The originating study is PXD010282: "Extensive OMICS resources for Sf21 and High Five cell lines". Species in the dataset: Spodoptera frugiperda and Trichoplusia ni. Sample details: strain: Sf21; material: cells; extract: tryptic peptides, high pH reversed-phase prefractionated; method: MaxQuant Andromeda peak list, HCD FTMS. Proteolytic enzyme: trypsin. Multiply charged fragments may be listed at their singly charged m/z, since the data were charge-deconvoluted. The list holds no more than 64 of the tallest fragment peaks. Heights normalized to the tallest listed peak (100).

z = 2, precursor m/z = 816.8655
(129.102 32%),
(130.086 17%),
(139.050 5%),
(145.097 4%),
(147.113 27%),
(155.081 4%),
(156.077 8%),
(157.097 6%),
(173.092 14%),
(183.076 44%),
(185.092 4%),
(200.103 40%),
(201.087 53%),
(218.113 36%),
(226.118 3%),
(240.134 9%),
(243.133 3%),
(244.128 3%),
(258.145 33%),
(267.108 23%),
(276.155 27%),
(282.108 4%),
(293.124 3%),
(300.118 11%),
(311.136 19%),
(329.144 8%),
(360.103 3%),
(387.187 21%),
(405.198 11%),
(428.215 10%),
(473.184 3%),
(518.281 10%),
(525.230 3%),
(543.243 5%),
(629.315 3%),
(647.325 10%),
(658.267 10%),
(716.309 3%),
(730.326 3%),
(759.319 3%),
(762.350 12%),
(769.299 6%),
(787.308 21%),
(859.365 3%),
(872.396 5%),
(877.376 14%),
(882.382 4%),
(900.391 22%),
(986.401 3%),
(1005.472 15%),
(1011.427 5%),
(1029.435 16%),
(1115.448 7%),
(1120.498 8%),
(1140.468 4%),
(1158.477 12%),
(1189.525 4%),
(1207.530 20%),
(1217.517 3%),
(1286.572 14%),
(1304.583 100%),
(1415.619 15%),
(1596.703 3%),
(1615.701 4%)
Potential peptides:
  [+27.9949]-TAQPSDKDDEIEEK (confidence 0.85)
Mods: formylation on the N-terminus; Precursor mass error: +0.1 ppm; Intensity explained: 76%; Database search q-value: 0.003; Order not shown by the fragments: T1-A2
Fragment assignments: 129.102 y1-H2O, 130.086 y1-NH3, 147.113 y1, 157.097 internal PS-CO, 173.092 a2, 183.076 b2-H2O, 185.092 internal PS, 200.103 internal AQ, 201.087 b2, 226.118 internal QP, 243.133 internal EI, 244.128 internal DK, 258.145 y2-H2O, 276.155 y2, 282.108 internal PSD-H2O, 300.118 internal PSD, 311.136 b3-H2O, 329.144 b3, 360.103 internal DDE, 387.187 y3-H2O, 405.198 y3, 428.215 internal PSDK, 473.184 internal DDEI, 518.281 y4, 543.243 internal PSDKD, 629.315 y5-H2O, 647.325 y5, 658.267 internal PSDKDD, 762.350 y6, 859.365 y7-H2O, 877.376 y7, 986.401 b9, 1005.472 y8, 1115.448 b10, 1120.498 y9, 1189.525 y10-H2O, 1207.530 y10, 1286.572 y11-H2O, 1304.583 y11, 1415.619 y12-NH3